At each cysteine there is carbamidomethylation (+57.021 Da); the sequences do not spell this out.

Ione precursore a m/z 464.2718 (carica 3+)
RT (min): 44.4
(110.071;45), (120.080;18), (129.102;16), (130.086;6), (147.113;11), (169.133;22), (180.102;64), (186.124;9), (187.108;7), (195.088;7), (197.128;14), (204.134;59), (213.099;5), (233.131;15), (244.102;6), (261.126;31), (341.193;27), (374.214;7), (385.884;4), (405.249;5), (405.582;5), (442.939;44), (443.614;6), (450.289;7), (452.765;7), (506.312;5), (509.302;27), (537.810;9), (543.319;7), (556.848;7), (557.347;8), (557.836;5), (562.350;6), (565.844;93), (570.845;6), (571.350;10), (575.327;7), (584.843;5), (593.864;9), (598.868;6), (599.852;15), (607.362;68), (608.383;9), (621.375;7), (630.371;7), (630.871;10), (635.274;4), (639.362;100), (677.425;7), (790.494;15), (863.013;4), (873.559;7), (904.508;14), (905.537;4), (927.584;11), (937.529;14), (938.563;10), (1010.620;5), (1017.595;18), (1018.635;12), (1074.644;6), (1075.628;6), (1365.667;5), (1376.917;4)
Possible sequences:
#1 IM[Oxidation]ILFRFIHGK, confident, 99%
Modified residues: oxidation on M2
Formula: C67H107N17O13S
Calculated mass: 1389.7955 Da
Protein: Cullin-4A (CUL4A, Q13619)
Taxon: Homo sapiens
Neutral mass: 1389.794 Da
Order not fixed by the main ion series: F5-F7
Assignments:
- 147.113: y1
- 204.134: y2
- 341.193: y3
- 904.508: y7
- 452.765: y7++
- 1017.595: y8
- 509.302: y8++
- 565.844: y9++
- 639.362: y10++
- 261.126: b2
- 374.214: b3
- 937.529: b7
- 129.102: y1-H2O
- 130.086: y1-NH3
- 186.124: y2-H2O
- 187.108: y2-NH3
- 607.362: y10-CH4SO++
- 197.128: b2-CH4SO
- 233.131: a2
- 442.939: parent-CH4SO+++
- 195.088: int HG
- 110.071: imm. H
- 120.080: imm. F

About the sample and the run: Organism of origin: Homo sapiens. Cleavage enzyme: trypsin. Acquired with HCD fragmentation.